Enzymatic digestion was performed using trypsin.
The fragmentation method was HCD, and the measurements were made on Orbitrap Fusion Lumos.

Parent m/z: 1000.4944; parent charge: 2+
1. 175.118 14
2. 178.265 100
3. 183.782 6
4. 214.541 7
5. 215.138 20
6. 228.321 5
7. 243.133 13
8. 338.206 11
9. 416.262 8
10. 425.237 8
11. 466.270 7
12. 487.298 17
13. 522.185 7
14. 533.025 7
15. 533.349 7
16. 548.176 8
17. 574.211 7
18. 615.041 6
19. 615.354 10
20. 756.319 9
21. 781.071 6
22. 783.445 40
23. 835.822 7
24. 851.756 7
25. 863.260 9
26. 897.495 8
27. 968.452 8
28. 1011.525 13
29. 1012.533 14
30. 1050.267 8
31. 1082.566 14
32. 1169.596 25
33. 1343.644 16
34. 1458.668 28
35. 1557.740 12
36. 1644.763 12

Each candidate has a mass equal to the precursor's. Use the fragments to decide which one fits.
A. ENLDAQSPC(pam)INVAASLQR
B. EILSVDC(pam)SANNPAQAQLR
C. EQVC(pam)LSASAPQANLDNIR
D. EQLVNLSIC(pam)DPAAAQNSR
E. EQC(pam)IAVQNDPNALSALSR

Answer: B

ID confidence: highly likely, 90%
Peak identities:
175.12 → y1
416.26 → y3
487.30 → y4
615.35 → y5
783.45 → y7
897.50 → y8
1011.53 → y9
1082.57 → y10
1169.60 → y11
1343.64 → y12
1458.67 → y13
1557.74 → y14
1644.76 → y15
243.13 → b2
338.21 → b3-H2O
425.24 → b4-H2O
215.14 → a2
1012.53 → y9 M+1